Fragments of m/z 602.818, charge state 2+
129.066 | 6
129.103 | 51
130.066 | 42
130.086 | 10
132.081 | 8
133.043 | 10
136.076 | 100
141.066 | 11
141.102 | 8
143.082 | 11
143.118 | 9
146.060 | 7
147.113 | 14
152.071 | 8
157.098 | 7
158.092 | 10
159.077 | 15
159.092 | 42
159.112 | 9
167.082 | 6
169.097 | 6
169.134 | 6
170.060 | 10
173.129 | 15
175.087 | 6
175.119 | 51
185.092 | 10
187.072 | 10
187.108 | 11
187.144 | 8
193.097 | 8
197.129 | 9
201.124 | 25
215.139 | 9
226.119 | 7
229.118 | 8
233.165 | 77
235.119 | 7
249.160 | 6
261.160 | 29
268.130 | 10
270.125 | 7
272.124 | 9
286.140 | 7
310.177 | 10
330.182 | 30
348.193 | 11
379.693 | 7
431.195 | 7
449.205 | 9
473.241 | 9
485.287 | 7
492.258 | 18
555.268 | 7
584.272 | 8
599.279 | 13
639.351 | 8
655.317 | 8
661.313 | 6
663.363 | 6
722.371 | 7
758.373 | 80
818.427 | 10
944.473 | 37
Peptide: FLSVPSTYYK
Assignment confidence: 99%
Modified residues: none; Monoisotopic mass: 1203.6176 Da; Matched intensity: 58%; Bonds covered: 6 of 9; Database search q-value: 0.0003; From protein: 4-hydroxyphenylpyruvate dioxygenase (HPD, P32754); Location: 288-297; Cleavage: one end was not made by the enzyme; Stretches of unproven order: F1-L2, P5-T7
Peaks accounted for:
  129.103 y1-H2O+
  130.086 y1-NH3+
  136.076 Y immonium
  147.113 y1+
  157.098 int PS-CO
  159.112 int SV-CO
  167.082 int PS-H2O
  169.097 int SV-H2O
  169.134 int VP-CO
  173.129 int LS-CO
  185.092 int PS
  187.108 int SV
  197.129 int VP
  201.124 int LS
  233.165 a2+
  261.160 b2+
  268.130 int PST-H2O
  286.140 int PST
  310.177 y2+
  330.182 b3-H2O+
  348.193 b3+
  379.693 y6++
  449.205 int PSTY
  473.241 y3+
  758.373 y6+
  944.473 y8+

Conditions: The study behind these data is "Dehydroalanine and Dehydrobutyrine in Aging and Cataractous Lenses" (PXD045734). The sample comes from Homo sapiens. The sample: material: lens fiber cells; extract: urea-insoluble fraction; lens region: inner nucleus. Protein digestion was performed with trypsin. Run on Q Exactive, fragmented with HCD.